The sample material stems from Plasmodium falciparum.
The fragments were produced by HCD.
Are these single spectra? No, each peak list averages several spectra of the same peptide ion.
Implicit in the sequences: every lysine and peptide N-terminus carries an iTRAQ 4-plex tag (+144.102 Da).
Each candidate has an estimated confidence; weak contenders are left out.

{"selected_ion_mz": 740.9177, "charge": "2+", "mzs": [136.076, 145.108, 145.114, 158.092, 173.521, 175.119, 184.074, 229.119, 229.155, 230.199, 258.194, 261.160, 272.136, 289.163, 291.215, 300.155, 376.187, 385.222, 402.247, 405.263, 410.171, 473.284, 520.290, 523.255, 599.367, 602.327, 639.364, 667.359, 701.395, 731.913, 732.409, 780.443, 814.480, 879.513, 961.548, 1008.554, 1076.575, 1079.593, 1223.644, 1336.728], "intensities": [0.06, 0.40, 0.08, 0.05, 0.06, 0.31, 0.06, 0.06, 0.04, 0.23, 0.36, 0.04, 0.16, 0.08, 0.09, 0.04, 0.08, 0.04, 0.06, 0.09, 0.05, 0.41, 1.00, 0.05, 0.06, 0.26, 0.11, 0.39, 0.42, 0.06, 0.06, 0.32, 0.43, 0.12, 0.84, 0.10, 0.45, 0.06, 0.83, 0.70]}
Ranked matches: {"LFDFLVEAINR": "firm"}
PTMs: only the fixed ones
Molecular formula: C67[13C]3H109N16[15N]O18
Calculated mass: 1479.8207 Da
Share of listed intensity explained: 87%
Bond coverage: 10 of 10
Order not fixed by the main ion series: none
Marked peaks:
y1+ 175.119
y2+ 289.163
y3+ 402.247
y4+ 473.284
y5+ 602.327
y6+ 701.395
y7+ 814.480
y8+ 961.548
y9+ 1076.575
y10+ 1223.644
b1+ 258.194
b2+ 405.263
b3+ 520.290
b4+ 667.359
b5+ 780.443
b6+ 879.513
b7+ 1008.554
b8+ 1079.593
y1-NH3+ 158.092
y2-NH3+ 272.136
y3-NH3+ 385.222
a1+ 230.199
a4+ 639.364
prec-H2O++ 731.913
prec-NH3++ 732.409
int. VE 229.119
int. FL 261.160
int. VEA 300.155
int. DFL 376.187
int. FDF 410.171
int. FDFL 523.255
intact tag 145.108